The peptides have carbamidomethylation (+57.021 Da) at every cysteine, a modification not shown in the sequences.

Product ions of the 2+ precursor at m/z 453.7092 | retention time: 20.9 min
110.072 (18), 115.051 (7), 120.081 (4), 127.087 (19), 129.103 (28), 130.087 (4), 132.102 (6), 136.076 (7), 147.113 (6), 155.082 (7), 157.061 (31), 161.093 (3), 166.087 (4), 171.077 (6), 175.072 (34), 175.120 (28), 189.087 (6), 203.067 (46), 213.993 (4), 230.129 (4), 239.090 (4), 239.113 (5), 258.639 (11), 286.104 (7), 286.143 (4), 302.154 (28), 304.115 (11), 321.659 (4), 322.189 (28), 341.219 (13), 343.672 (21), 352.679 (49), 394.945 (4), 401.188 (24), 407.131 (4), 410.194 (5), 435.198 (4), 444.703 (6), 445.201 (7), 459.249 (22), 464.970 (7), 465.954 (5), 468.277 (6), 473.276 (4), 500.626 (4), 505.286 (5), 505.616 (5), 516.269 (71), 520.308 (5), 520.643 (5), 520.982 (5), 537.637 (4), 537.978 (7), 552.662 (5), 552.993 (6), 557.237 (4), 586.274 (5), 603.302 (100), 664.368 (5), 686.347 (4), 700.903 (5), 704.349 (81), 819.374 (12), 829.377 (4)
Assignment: SDTSGHFR
How sure: 99%
Mods: none; Error: +5.2 ppm; Taxon: Homo sapiens; Neutral mass: 905.404 Da
Ion assignments: 175.120 (y1), 322.189 (y2), 459.249 (y3), 516.269 (y4), 258.639 (y4(2+)), 603.302 (y5), 302.154 (y5(2+)), 704.349 (y6), 352.679 (y6(2+)), 819.374 (y7), 410.194 (y7(2+)), 203.067 (b2), 304.115 (b3), 586.274 (y5-NH3), 343.672 (y6-H2O(2+)), 401.188 (y7-H2O(2+)), 286.104 (b3-H2O), 175.072 (a2), 444.703 (precursor-H2O(2+)), 161.093 (int(TS-CO)), 171.077 (int(TS-H2O)), 189.087 (int(TS)), 110.072 (immonium H), 120.081 (immonium F)

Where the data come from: Organism: Homo sapiens. The method of fragmentation was HCD.